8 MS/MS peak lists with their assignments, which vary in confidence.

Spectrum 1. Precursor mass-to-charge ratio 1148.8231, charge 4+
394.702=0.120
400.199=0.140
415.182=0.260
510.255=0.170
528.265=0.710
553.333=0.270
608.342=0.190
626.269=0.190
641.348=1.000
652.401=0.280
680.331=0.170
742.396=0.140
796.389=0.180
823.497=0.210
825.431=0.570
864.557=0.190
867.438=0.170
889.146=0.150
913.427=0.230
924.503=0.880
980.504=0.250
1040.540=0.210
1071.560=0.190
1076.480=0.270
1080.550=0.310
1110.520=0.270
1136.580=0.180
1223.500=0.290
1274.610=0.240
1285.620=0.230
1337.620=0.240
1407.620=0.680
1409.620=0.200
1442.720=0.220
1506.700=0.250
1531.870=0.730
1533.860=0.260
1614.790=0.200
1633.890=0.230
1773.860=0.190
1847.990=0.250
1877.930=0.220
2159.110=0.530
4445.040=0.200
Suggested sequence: unknown

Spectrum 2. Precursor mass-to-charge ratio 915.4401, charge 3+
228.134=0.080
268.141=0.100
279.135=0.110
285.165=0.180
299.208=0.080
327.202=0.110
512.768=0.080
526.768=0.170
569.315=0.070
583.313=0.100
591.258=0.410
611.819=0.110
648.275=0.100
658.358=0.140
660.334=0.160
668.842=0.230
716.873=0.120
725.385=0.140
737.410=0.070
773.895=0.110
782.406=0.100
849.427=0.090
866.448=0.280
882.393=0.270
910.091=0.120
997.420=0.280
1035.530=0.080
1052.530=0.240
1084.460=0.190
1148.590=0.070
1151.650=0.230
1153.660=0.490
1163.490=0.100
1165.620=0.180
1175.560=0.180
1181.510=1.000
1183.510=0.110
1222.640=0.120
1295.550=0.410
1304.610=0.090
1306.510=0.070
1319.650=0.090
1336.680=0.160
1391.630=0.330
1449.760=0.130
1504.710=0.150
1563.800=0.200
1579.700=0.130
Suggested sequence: QRPGQGLEWIGNINPSN(deam)GGTNYNEK
Assignment confidence: 0.98
Could also be: none close
Identified fragments: int(NI) = 228.13, b2-NH3 = 268.14, b2 = 285.17, b9 2+ = 526.77, b10 2+ = 583.31, y11 2+ = 591.26, b11 2+ = 611.82, y12 2+ = 648.28, b12-NH3 2+ = 660.33, b12 2+ = 668.84, b13-NH3 2+ = 716.87, b13 2+ = 725.39, b7 = 737.41, b14-NH3 2+ = 773.90, b14 2+ = 782.41, b8-NH3 = 849.43, b8 = 866.45, y8 = 882.39, y9 = 997.42, b9 = 1052.53, y10 = 1084.46, b10-NH3 = 1148.59, y11-H2O = 1163.49, b10 = 1165.62, y11 = 1181.51, b11 = 1222.64, y12 = 1295.55, b12-NH3 = 1319.65, b12 = 1336.68, b13 = 1449.76, b14 = 1563.80, y15 = 1579.70

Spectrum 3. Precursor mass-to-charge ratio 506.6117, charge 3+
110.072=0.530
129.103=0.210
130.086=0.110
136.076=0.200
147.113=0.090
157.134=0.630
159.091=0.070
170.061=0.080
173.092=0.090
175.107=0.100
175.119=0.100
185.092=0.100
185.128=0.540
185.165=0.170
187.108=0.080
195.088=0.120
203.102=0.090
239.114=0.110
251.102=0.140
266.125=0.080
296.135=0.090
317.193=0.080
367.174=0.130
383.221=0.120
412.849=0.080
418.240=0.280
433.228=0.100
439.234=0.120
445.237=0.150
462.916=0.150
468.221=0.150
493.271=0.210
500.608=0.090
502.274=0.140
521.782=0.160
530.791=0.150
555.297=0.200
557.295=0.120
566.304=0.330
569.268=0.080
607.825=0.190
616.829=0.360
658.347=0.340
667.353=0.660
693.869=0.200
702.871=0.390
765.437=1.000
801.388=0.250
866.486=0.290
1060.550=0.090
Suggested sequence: LATTAGHTPLHTAAR
Assignment confidence: 0.99
Could also be: none close
Identified fragments: H immonium = 110.07, a2 = 157.13, int(AT) = 173.09, int(TT-CO) = 175.11, y1 = 175.12, int(TT-H2O) = 185.09, b2 = 185.13, int(GH) = 195.09, int(TT) = 203.10, int(HT) = 239.11, int(AGH) = 266.13, int(GHT) = 296.14, y3 = 317.19, int(TAGH) = 367.17, y7 2+ = 383.22, y4 = 418.24, y13 3+ = 445.24, y9-H2O 2+ = 493.27, p-H2O 3+ = 500.61, y9 2+ = 502.27, y10-H2O 2+ = 521.78, y10 2+ = 530.79, y5 = 555.30, y11-H2O 2+ = 557.30, y11 2+ = 566.30, y12-H2O 2+ = 607.83, y12 2+ = 616.83, y13-H2O 2+ = 658.35, y13 2+ = 667.35, y14-H2O 2+ = 693.87, y14 2+ = 702.87, y7 = 765.44, y8 = 866.49

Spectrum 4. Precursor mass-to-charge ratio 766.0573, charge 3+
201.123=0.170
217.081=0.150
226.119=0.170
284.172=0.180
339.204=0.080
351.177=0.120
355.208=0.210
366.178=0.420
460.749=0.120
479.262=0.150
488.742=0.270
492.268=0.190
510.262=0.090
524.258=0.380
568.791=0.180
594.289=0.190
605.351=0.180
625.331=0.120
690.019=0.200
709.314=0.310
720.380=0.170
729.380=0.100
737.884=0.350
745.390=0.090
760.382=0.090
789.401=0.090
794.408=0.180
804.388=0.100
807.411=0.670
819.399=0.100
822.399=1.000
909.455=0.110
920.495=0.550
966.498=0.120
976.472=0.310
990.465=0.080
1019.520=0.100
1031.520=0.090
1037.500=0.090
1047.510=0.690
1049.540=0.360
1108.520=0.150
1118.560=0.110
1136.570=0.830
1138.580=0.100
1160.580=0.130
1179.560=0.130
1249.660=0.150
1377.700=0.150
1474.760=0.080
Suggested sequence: VEHLDDLPGALSELSDLHAHK
Assignment confidence: 0.99
Could also be: none close
Identified fragments: a2 = 201.12, int(SE) = 217.08, int(PGA) = 226.12, y2 = 284.17, int(LPGA) = 339.20, y3 = 355.21, b3 = 366.18, y8 2+ = 460.75, b4 = 479.26, b9 2+ = 488.74, y4 = 492.27, b10 2+ = 524.26, y10 2+ = 568.79, b5 = 594.29, y5 = 605.35, y11 2+ = 625.33, y19 3+ = 690.02, b6 = 709.31, y6 = 720.38, y14-NH3 2+ = 729.38, y14 2+ = 737.88, p-NH3 3+ = 760.38, y7-H2O = 789.40, a7 = 794.41, b7-H2O = 804.39, y7 = 807.41, b7 = 822.40, y17 2+ = 909.46, y8 = 920.50, b9 = 976.47, a10 = 1019.52, y9-H2O = 1031.52, b10 = 1047.51, y9 = 1049.54, y10-H2O = 1118.56, y10 = 1136.57, y11 = 1249.66, y13 = 1377.70, y14 = 1474.76

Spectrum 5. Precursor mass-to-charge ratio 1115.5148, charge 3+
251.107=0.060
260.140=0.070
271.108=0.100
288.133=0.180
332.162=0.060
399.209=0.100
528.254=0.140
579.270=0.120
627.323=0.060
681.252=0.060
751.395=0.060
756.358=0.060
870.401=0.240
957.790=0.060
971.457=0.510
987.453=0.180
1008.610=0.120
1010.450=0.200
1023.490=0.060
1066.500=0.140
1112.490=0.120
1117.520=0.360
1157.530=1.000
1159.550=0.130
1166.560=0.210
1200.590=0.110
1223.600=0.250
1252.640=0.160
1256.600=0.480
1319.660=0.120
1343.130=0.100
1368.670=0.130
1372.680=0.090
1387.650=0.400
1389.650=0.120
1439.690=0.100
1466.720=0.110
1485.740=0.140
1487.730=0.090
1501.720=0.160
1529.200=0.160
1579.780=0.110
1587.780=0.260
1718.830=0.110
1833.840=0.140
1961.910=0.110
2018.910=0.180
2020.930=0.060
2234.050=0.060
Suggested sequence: WTYDDSMLVTLGGADMSLMVWTNEVESHR with an M+1 precursor
Assignment confidence: 0.90
Could also be: none close
Identified fragments: a2 = 260.14, b2 = 288.13, int(SML) = 332.16, y3 = 399.21, y4 = 528.25, y9 2+ = 579.27, y5 = 627.32, b5 = 681.25, y6 = 756.36, y7 = 870.40, y8 = 971.46, y19 2+ = 1066.50, y9 = 1157.53, y21 2+ = 1166.56, y10 = 1256.60, y11 = 1387.65, y25 2+ = 1389.65, y13 = 1587.78, y14 = 1718.83, y15 = 1833.84, y17 = 1961.91, y18 = 2018.91

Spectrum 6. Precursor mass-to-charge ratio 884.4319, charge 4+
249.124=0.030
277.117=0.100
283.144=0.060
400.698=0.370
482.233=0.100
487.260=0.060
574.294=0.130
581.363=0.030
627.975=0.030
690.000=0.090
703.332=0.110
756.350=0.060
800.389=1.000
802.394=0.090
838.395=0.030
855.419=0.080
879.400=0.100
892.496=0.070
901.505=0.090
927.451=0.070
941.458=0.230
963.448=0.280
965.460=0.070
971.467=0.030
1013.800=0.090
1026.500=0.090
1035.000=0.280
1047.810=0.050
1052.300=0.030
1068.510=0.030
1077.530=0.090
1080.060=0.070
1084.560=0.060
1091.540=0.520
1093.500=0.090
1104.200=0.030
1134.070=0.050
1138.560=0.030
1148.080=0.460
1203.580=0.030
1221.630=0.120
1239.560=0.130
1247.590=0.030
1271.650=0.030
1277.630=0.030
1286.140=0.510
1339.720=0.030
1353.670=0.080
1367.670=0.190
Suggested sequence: EEERPLPEN(deam)EFQRQVWLLFEYPESSGPAR with an M+1 precursor
Assignment confidence: 0.55
Could also be: EEERPLPENEFQRQ(deam)VWLLFEYPESSGPAR with an M+1 precursor (0.20); EEERPLPENEFQ(deam)RQVWLLFEYPESSGPAR with an M+1 precursor (0.15)
Identified fragments (best match): int(EF-CO) = 249.12, int(EF) = 277.12, y8 2+ = 400.70, y9 2+ = 482.23, y5 = 487.26, y6 = 574.29, y7 = 703.33, y8 = 800.39, y23 3+ = 927.45, y9 = 963.45, b16 2+ = 1035.00, b17 2+ = 1091.54, b18 2+ = 1148.08, b19 2+ = 1221.63, y11 = 1239.56, y21 2+ = 1277.63, b20 2+ = 1286.14, b21 2+ = 1367.67

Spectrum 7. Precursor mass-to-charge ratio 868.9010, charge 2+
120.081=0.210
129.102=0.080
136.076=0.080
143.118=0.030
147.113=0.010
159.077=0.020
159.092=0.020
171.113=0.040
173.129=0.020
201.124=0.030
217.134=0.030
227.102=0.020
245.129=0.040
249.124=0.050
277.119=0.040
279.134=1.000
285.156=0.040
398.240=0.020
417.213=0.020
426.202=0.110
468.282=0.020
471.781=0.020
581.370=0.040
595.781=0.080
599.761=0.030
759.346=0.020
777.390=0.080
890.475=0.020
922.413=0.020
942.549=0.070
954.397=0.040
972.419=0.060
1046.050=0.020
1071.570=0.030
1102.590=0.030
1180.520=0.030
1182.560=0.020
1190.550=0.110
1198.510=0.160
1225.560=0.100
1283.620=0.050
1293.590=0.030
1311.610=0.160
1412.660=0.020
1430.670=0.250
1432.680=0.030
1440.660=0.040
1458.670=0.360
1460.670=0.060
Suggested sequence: EFYFDRNPELFPY
Assignment confidence: 0.80
Could also be: none close
Identified fragments: F immonium = 120.08, Y immonium = 136.08, int(FP-CO) = 217.13, int(PE) = 227.10, int(FP) = 245.13, a2 = 249.12, b2 = 277.12, y2 = 279.13, y3 = 426.20, b9 2+ = 599.76, b7 = 972.42, b9 = 1198.51, b10-H2O = 1293.59, b10 = 1311.61, a11 = 1430.67, b11-H2O = 1440.66, b11 = 1458.67, y11 = 1460.67

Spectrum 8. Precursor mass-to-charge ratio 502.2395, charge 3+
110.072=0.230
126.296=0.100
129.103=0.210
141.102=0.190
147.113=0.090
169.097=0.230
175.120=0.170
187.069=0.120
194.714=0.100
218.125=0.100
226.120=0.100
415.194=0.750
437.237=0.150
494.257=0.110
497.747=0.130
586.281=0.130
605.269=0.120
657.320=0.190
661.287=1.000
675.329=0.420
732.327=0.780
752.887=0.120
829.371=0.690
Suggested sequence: DKTSATAPAGGEQDR with an M+1 precursor
Assignment confidence: 0.90
Could also be: none close
Identified fragments: int(AP-CO) = 141.10, int(AP) = 169.10, y1 = 175.12, int(GE) = 187.07, b2-H2O = 226.12, y8 2+ = 415.19, b6-H2O = 586.28, b7-H2O = 657.32, y6 = 661.29, b7 = 675.33, y7 = 732.33, y8 = 829.37

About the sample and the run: Sample species: Mus musculus. Digest: trypsin. The instrument used was Q Exactive.